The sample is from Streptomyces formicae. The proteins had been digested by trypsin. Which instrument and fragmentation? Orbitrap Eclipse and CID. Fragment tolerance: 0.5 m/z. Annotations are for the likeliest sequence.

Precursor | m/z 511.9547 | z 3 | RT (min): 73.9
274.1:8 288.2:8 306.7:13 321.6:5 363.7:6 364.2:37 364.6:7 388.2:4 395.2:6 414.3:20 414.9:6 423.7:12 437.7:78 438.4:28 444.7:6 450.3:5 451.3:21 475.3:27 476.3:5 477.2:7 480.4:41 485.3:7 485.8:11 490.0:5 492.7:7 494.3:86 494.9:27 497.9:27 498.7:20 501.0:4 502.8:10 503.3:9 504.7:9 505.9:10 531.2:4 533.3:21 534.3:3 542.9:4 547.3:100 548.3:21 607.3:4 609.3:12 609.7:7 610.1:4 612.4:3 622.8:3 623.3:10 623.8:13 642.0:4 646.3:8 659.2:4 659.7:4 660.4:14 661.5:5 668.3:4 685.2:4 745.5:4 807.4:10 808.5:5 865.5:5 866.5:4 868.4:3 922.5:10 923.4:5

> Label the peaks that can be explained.
450.3 [y4]; 547.3 [y5 +P]; 274.1 [y5++]; 660.4 [y6 +I]; 807.4 [y7 +F]; 922.5 [y8 +D]; 475.3 [b2 +(tmtpro)-AV]; 612.4 [b3 +H]; 306.7 [b3++]; 364.2 [b4++ +D]; 437.7 [b5++ +F]; 494.3 [b6++ +I]; 542.9 [b7++ +P]; 505.9 [parent-H2O+++]; 476.3 [b2 M+1]; 548.3 [y5 M+1]; 661.5 [y6 M+1]; 808.5 [y7 M+1]; 923.4 [y8 M+1]

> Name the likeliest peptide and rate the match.
1. (tmtpro)-AVHDFIPGFAR (99%)

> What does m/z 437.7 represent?
The ion b5++ gives the peak at m/z 437.7; it corresponds to the first 5 residues (AVHDF), charge 2+.